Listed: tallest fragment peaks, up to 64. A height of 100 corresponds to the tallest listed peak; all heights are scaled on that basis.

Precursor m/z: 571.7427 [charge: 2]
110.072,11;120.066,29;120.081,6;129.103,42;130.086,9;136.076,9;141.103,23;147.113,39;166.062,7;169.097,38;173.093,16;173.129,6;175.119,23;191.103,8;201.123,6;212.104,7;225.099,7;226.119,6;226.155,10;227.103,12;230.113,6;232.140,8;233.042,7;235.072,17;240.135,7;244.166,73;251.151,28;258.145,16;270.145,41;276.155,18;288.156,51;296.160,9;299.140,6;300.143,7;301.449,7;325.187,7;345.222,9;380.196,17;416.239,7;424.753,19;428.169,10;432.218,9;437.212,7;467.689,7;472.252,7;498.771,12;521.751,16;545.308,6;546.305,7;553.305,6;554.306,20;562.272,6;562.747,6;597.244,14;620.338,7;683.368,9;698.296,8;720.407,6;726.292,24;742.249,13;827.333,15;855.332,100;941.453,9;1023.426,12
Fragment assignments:
* 120.066 = y1 +T
* 191.103 = y2 +A
* 288.156 = y3 +P
* 251.151 = b2 +IH
* 380.196 = b3 +E
* 437.212 = b4 +G
* 597.244 = b5 +C(+57.02)
* 726.292 = b6 +E
* 855.332 = b7 +E
* 428.169 = b7^2+
* 1023.426 = b9 +PA
* 173.093 = y2-H2O
* 270.145 = y3-H2O
* 467.689 = b8-H2O^2+
* 698.296 = a6
* 827.333 = a7
* 562.747 = prec-H2O^2+
* 110.072 = imm H
Proposed peptide: IHEGC(+57.02)EEPAT, 99%
Modified residues: carbamidomethylation on C5 | Formula: C46H71N13O19S | Monoisotopic mass: 1141.4710 Da | Error: -0.1 ppm | Bonds covered: 8 of 9 | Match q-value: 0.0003 | Order not fixed by the main ion series: I1-H2

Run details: Origin (species): Danio rerio. Proteolytic enzyme: trypsin. Instrument and fragmentation method: Q Exactive HF, HCD.